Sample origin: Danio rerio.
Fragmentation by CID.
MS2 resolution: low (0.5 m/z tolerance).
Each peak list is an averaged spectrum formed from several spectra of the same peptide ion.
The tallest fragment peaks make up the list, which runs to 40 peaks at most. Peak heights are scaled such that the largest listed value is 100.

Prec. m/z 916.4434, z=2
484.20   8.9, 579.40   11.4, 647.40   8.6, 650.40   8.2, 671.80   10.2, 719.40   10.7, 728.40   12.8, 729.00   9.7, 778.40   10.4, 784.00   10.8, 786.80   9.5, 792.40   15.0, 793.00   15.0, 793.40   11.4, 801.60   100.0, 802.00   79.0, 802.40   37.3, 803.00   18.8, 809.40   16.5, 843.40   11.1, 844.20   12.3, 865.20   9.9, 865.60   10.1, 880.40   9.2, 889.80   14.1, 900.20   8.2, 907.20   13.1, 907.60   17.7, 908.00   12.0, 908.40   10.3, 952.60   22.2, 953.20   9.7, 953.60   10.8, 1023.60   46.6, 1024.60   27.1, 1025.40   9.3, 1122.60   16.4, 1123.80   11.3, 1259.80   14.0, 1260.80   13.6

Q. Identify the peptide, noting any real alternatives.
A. TEPNMHVASFAYSHIK, high

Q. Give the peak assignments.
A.
647.40 → y5
865.60 → y7
952.60 → y8
1023.60 → y9
1122.60 → y10
1259.80 → y11
801.60 → y14++
809.40 → b7
880.40 → b8
792.40 → b7-NH3
484.20 → y4 or b9++
907.60 → parent-H2O++
1024.60 → y9 isotope
1260.80 → y11 isotope